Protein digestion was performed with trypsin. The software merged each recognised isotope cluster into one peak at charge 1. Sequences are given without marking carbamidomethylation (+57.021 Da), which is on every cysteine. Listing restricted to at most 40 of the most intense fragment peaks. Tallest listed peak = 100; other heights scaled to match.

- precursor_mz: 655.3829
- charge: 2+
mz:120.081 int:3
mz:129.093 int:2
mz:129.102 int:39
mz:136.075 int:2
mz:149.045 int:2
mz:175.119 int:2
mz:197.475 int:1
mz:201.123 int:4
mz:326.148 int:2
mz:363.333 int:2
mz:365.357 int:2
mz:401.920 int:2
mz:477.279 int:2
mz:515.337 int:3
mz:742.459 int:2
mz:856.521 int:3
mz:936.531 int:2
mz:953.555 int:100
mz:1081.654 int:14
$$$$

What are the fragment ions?
y8 (953.555), y9 (1081.654), a2 (201.123), y4 (515.337), y8-NH3 (936.531), y8²⁺ (477.279), y6 (742.459), y1 (175.119), internal PNN (326.148)

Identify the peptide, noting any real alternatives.
DLKPNNLLINR
Match confidence: near certain, 99%

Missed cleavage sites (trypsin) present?
No missed sites.

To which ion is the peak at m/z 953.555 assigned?
m/z 953.555 is assigned as y8, that is, the last 8 residues (PNNLLINR), charge 1+.

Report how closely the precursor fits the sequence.
With a calculated m/z of 655.3830, the error comes to -0.1 ppm.